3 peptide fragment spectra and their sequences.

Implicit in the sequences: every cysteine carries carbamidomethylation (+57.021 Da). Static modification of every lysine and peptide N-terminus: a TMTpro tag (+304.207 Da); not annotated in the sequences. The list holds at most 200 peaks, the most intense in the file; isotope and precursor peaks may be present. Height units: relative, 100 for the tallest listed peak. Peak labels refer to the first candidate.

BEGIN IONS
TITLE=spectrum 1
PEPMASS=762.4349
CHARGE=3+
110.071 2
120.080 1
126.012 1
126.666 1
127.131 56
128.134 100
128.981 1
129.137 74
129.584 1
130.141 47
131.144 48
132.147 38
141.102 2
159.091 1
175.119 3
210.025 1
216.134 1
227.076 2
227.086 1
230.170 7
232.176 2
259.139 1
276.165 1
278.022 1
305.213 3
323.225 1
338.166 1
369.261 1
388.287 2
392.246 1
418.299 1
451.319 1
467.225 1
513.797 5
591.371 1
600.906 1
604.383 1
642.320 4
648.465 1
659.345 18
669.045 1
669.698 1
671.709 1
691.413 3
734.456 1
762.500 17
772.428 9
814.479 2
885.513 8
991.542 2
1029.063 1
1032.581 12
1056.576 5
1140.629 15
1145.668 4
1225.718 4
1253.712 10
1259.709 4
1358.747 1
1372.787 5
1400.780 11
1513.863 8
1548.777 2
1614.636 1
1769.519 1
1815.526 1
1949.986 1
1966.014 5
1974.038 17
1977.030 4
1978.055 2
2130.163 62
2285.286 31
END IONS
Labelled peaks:
m/z 175.12: y1 +R
m/z 276.17: y2 +T
m/z 659.35: y6
m/z 772.43: y7 +L
m/z 885.51: y8 +I
m/z 1032.58: y9 +F
m/z 1145.67: y10 +L
m/z 1259.71: y11 +N
m/z 1548.78: y13 +CE
m/z 369.26: b1^2 +K
m/z 513.80: b3^2 +CE
m/z 1140.63: b4 +N
m/z 1253.71: b5 +L
m/z 1400.78: b6 +F
m/z 1513.86: b7 +I
m/z 259.14: y2-NH3
m/z 642.32: y6-NH3
m/z 1225.72: a5
m/z 1372.79: a6
m/z 2285.29: prec
m/z 120.08: immonium F
m/z 305.21: whole tag
m/z 127.13: reporter
m/z 128.13: reporter
m/z 129.14: reporter
m/z 130.14: reporter
m/z 131.14: reporter
m/z 132.15: reporter
Sequences that fit:
- KCENLFILPASQTR | high
Observed mass: 2284.283 Da

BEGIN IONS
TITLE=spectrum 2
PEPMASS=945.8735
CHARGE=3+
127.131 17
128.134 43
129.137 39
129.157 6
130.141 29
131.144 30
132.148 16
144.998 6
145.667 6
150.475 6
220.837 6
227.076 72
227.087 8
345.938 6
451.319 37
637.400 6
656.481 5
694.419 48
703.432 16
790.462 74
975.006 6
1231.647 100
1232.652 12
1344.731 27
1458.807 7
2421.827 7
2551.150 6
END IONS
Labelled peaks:
m/z 451.32: y1 +K
m/z 637.40: y2 +W
m/z 694.42: y3 +G
m/z 703.43: b4
m/z 790.46: b5 +S
m/z 1231.65: b9
m/z 1344.73: b10 +L
m/z 127.13: reporter
m/z 128.13: reporter
m/z 129.14: reporter
m/z 130.14: reporter
m/z 131.14: reporter
m/z 132.15: reporter
m/z 1232.65: b9+i
Sequences that fit:
- GLDLSPTNELLIEESLLGWK | fairly high
Observed mass: 2834.599 Da

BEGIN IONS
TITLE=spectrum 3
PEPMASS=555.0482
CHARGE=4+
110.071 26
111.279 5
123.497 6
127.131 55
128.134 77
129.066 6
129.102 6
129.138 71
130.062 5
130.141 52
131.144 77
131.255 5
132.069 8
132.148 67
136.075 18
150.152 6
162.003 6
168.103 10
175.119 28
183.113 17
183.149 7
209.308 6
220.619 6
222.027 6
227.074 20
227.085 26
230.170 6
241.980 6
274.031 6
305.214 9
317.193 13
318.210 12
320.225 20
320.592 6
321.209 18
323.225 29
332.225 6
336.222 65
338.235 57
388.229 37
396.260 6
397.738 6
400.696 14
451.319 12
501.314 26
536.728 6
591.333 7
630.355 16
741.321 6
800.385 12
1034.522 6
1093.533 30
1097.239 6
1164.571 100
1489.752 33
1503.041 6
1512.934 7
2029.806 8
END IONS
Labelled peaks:
m/z 175.12: y1 +R
m/z 317.19: y3 +AA
m/z 388.23: y4 +A
m/z 501.31: y5 +I
m/z 630.36: y6 +E
m/z 591.33: y13^2
m/z 800.39: b5
m/z 400.70: b5^2
m/z 1093.53: b8 +VHG
m/z 1164.57: b9 +A
m/z 110.07: immonium H
m/z 305.21: whole tag
m/z 127.13: reporter
m/z 128.13: reporter
m/z 129.14: reporter
m/z 130.14: reporter
m/z 131.14: reporter
m/z 132.15: reporter
Sequences that fit:
- EGGHDVHGAPLGGVEIAAAR | fairly high
Observed mass: 2216.164 Da

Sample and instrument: The digestion used trypsin. What were the spectra measured on? Orbitrap Exploris 480. Fragment m/z values are singly charged equivalents where a charge could be assigned, and as recorded otherwise.